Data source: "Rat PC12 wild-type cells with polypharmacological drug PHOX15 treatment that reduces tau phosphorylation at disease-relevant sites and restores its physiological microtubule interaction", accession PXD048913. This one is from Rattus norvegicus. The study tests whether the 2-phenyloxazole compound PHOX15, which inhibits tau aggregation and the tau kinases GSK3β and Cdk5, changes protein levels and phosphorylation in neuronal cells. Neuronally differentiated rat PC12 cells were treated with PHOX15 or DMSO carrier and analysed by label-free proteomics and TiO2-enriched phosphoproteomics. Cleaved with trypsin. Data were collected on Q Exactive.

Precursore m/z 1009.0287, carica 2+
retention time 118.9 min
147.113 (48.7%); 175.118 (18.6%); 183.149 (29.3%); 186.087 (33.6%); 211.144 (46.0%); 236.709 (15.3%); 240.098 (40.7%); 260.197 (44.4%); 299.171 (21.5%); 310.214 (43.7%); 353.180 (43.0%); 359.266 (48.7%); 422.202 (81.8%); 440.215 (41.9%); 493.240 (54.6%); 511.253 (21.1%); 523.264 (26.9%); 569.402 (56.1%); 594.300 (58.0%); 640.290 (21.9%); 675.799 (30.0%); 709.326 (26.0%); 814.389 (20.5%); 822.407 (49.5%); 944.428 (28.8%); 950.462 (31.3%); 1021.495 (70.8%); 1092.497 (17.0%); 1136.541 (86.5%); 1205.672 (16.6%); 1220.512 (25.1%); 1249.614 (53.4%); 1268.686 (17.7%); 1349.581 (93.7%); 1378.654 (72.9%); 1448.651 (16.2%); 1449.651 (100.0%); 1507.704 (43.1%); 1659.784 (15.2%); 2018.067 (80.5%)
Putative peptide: ANITFEHMFEEVPIVIK
Assignment confidence: 99%
Calculated monoisotopic mass: 2016.0390 Da
Error: +1.9 ppm
Matched intensity: 26%
Bond coverage: 8 of 16
Organism: Rattus norvegicus
Precursor neutral mass: 2016.043 Da
Order taken from the database: A1-N2, T4-M8, F9-E11, P13-I14
Fragment ions: 147.113 is y1+ | 260.197 is y2+ | 359.266 is y3+ | 569.402 is y5+ | 186.087 is b2+ | 299.171 is b3+ | 944.428 is b8+ | 1349.581 is b11+ | 1448.651 is b12+ | 310.214 is int. VPI